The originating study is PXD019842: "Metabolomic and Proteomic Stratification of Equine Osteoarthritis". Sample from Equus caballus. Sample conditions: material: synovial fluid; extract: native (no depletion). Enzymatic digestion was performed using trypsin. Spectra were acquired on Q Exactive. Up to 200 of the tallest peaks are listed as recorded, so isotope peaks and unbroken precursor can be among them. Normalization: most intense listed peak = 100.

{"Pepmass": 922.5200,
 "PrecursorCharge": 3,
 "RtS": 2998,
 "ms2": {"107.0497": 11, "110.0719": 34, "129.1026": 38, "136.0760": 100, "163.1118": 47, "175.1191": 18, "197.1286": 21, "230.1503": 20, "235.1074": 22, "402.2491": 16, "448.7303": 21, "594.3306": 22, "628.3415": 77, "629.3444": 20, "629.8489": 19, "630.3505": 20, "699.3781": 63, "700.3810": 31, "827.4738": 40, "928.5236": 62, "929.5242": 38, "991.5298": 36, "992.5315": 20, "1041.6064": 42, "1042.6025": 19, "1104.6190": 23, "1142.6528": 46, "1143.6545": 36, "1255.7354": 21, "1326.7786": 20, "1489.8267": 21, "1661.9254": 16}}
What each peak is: imm(H) = 110.0719; imm(Y) = 136.0760; y1 = 175.1191; TK internal = 230.1503; AY internal = 235.1074; y3 = 402.2491; b14-H2O++ = 594.3306; y5 = 628.3415; y5 isotope = 629.3444; y6 = 699.3781; y6 isotope = 700.3810; y7 = 827.4738; y8 = 928.5236; y8 isotope = 929.5242; b12 = 991.5298; b12 isotope = 992.5315; y9 = 1041.6064; y9 isotope = 1042.6025; b13 = 1104.6190; y10 = 1142.6528; y10 isotope = 1143.6545; y11 = 1255.7354; y12 = 1326.7786; y13 = 1489.8267; y15 = 1661.9254
Sequences that fit:
- ASAGLLGAHAAAITAYALTLTKAPENLR - 0.90
Mods: none
Chemical formula: C123H205N35O37
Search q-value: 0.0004
Protein's organism: Equus caballus